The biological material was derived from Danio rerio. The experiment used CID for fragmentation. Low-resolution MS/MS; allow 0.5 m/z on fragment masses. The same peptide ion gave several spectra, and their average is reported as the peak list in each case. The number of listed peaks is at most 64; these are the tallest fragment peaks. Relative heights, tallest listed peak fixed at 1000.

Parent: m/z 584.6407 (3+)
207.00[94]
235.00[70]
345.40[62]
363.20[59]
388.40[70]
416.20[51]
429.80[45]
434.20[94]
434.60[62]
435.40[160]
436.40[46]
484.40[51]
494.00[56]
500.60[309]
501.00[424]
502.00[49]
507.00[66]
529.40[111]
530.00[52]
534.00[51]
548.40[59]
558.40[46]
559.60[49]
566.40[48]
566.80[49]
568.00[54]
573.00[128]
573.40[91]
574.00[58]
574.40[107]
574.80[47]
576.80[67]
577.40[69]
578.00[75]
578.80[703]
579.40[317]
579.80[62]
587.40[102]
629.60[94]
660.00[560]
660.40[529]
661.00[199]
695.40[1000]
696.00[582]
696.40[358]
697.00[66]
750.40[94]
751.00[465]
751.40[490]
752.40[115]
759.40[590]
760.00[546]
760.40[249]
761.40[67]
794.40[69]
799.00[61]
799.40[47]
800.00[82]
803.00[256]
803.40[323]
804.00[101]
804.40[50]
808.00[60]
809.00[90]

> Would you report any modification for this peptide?
No reportable modification.

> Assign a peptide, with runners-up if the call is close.
FSQAFNAQNDAAVLKK
Match confidence: 0.99
Close rivals: none

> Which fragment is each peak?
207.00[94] a2
235.00[70] b2
345.40[62] n/a
363.20[59] b3
388.40[70] y3
416.20[51] b4-H2O
429.80[45] y8++
434.20[94] b4
434.60[62] n/a
435.40[160] n/a
436.40[46] n/a
484.40[51] n/a
494.00[56] y9++
500.60[309] n/a
501.00[424] n/a
502.00[49] n/a
507.00[66] n/a
529.40[111] y10++
530.00[52] n/a
534.00[51] n/a
548.40[59] n/a
558.40[46] y5
559.60[49] n/a
566.40[48] n/a
566.80[49] n/a
568.00[54] n/a
573.00[128] n/a
573.40[91] n/a
574.00[58] n/a
574.40[107] n/a
574.80[47] n/a
576.80[67] n/a
577.40[69] n/a
578.00[75] n/a
578.80[703] precursor-H2O+++
579.40[317] n/a
579.80[62] n/a
587.40[102] n/a
629.60[94] y6
660.00[560] y12++
660.40[529] n/a
661.00[199] n/a
695.40[1000] b6 or y13++
696.00[582] n/a
696.40[358] n/a
697.00[66] n/a
750.40[94] y14-H2O++
751.00[465] n/a
751.40[490] n/a
752.40[115] n/a
759.40[590] y14++
760.00[546] n/a
760.40[249] n/a
761.40[67] n/a
794.40[69] n/a
799.00[61] n/a
799.40[47] n/a
800.00[82] n/a
803.00[256] y15++
803.40[323] n/a
804.00[101] n/a
804.40[50] n/a
808.00[60] n/a
809.00[90] n/a

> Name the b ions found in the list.
b2, b3 and b4.

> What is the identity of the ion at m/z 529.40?
You are looking at y10++ at m/z 529.40, which corresponds to the last 10 residues (AQNDAAVLKK), charge 2+.